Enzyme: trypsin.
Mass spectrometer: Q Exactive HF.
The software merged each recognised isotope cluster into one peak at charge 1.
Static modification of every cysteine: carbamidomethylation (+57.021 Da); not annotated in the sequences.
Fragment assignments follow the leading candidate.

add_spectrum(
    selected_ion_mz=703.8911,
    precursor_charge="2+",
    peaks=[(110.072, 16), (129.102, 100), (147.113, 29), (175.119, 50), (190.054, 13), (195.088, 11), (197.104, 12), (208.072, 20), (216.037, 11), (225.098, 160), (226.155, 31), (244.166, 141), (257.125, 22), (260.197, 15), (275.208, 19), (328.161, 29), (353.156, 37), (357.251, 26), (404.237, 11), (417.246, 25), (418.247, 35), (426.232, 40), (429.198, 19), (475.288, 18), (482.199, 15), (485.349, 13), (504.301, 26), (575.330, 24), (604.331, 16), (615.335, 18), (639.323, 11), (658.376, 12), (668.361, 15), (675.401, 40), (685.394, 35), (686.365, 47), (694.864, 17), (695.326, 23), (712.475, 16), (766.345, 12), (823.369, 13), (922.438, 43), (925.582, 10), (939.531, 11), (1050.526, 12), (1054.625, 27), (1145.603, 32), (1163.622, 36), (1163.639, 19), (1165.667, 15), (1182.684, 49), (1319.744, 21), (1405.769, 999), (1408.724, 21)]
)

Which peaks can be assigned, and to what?
immonium H (110.072), y1-H2O (129.102), y1 (147.113), a2 (197.104), b2 (225.098), y2-H2O (226.155), y2 (244.166), b3 (353.156), y3 (357.251), b4 (482.199), y4 (485.349), y7 (712.475), b7 (766.345), b8 (823.369), b9 (922.438), y9 (925.582), b10 (1050.526), y10 (1054.625), b11-H2O (1145.603), b11 (1163.622), y11-NH3 (1165.667), y11 (1182.684), y12 (1319.744)

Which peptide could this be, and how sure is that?
1) SHQENVAGVKLPK, probability 99%

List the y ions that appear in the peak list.
y1, y2, y3, y4, y7, y9, y10, y11 and y12.

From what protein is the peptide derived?
V-type proton ATPase subunit D (LOC100824871, I1J2G8), residues 98 to 110.